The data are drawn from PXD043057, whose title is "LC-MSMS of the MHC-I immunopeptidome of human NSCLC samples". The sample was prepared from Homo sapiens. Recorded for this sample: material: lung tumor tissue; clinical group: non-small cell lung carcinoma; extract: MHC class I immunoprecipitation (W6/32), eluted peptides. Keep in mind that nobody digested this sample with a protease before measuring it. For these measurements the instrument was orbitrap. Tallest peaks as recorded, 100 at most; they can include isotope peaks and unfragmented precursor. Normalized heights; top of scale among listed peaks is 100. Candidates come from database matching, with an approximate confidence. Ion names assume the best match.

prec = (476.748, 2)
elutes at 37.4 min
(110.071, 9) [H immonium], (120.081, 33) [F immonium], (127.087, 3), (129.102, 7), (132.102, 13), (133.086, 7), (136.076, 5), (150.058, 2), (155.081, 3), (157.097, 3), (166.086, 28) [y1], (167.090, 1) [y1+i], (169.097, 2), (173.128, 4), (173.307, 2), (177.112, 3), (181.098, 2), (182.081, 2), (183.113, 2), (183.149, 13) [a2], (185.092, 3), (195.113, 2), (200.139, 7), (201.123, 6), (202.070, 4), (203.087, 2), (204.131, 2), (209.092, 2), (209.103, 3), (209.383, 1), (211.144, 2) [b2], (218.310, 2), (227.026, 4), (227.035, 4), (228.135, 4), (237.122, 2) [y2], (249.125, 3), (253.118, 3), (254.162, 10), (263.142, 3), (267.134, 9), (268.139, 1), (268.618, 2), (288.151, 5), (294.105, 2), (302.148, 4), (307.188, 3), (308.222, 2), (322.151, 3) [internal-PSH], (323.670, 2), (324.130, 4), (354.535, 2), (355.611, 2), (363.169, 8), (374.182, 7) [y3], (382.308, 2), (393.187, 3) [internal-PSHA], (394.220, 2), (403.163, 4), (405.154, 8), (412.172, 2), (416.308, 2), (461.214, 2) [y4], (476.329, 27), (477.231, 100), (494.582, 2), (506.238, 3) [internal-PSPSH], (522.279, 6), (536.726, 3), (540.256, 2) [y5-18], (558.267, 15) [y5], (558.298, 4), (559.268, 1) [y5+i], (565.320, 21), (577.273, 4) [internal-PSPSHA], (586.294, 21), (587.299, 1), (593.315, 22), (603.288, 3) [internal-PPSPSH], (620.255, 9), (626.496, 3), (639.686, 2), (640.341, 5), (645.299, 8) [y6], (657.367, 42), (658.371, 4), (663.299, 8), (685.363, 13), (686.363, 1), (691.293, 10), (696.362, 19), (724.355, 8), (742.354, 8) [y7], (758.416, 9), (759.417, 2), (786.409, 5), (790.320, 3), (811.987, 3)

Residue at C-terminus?
F = phenylalanine.

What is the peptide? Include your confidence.
  LPPSPSHAF | very strong

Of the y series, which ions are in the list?
y1, y2, y3, y4, y5, y6 and y7.

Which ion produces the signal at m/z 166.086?
The ion y1 accounts for m/z 166.086: the last residue (F), charge 1+.

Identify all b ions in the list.
b2.